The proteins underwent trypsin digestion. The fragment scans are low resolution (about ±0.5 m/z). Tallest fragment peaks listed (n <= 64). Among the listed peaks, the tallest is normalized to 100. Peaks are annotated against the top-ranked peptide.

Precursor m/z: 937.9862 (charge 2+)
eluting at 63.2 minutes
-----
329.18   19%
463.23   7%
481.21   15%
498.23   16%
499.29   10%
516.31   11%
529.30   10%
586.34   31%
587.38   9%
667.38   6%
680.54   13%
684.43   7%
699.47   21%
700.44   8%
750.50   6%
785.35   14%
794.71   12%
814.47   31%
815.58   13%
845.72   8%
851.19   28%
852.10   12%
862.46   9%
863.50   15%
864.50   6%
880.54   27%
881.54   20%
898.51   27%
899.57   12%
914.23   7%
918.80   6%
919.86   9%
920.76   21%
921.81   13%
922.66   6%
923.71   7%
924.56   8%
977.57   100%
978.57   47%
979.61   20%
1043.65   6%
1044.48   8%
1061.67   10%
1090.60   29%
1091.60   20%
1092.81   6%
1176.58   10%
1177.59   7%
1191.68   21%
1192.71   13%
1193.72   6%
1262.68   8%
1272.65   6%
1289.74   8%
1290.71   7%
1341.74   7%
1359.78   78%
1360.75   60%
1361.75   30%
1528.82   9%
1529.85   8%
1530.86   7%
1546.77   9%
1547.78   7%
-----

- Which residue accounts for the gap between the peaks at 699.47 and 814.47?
  The distance between the peaks is 115.00, which fits the residue mass of aspartate (D), 115.03.

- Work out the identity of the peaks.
  329.18 → y3+
529.30 → y5+
586.34 → y6+
699.47 → y7+
814.47 → y8+
977.57 → y9+
1090.60 → y10+
1191.68 → y11+
1262.68 → y12+
1359.78 → y13+
680.54 → y13++
794.71 → y16++
851.19 → y17++
516.31 → b6+
684.43 → b8+
785.35 → b9+
898.51 → b10+
1061.67 → b11+
1176.58 → b12+
1289.74 → b13+
1546.77 → b16+
1341.74 → y13-H2O+
498.23 → b6-H2O+
667.38 → b8-NH3+
880.54 → b10-H2O+
1043.65 → b11-H2O+
1044.48 → b11-NH3+
1272.65 → b13-NH3+
1528.82 → b16-H2O+
587.38 → y6+ iso1
700.44 → y7+ iso1
815.58 → y8+ iso1
899.57 → b10+ iso1
978.57 → y9+ iso1
1091.60 → y10+ iso1
1177.59 → b12+ iso1
1192.71 → y11+ iso1
1290.71 → b13+ iso1
1360.75 → y13+ iso1
1529.85 → b16-H2O+ iso1
1547.78 → b16+ iso1

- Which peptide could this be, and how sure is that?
  1. SSLGGNPATIYDLGSIGPR 99%